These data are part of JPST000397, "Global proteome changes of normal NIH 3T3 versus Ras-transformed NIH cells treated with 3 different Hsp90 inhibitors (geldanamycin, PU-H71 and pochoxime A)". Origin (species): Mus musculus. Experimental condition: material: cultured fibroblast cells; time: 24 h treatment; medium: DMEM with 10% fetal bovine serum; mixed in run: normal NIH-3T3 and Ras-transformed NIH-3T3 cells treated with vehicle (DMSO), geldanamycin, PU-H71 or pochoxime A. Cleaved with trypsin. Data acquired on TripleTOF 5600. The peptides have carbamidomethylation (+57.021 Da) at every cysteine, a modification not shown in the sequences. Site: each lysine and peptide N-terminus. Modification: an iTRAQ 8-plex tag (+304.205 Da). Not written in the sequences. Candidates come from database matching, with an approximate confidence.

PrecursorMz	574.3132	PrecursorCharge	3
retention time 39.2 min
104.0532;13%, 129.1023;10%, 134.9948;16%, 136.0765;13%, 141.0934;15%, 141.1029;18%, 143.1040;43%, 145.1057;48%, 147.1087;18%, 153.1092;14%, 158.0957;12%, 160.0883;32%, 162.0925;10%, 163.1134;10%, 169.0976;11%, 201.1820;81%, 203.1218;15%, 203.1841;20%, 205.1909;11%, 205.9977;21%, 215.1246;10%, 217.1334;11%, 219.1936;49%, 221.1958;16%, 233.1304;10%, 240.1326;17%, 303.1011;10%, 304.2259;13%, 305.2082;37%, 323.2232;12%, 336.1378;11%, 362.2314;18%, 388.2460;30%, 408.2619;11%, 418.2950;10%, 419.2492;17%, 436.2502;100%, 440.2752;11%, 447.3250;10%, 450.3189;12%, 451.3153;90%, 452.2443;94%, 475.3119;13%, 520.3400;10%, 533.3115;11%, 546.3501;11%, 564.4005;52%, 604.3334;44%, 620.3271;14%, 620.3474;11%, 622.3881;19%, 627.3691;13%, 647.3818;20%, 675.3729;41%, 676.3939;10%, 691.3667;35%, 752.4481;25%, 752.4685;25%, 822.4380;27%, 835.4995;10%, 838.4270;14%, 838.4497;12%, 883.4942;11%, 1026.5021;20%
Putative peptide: MPAAFM(ox)GMLK
Estimated confidence: highly likely
Alternatives: M(ox)PAAFMGMLK - less likely
Same sequence; the site is what is uncertain.
Share of listed intensity explained: 35%; Source protein: Prostaglandin reductase 1 (Ptgr1, Q91YR9); Taxon: Mus musculus; Precursor neutral mass: 1719.918 Da
Peak identities, taking the likeliest candidate: imm(M) = 104.05, int. PAA = 240.13, whole tag = 305.21, a1 = 408.26, b1 = 436.25, y1 = 451.32, b2 = 533.31, y2 = 564.40, b3 = 604.33, a4 = 647.38, b4 = 675.37, y4 = 752.47, b5 = 822.44, y5-CH4SO = 835.50, b7 = 1026.50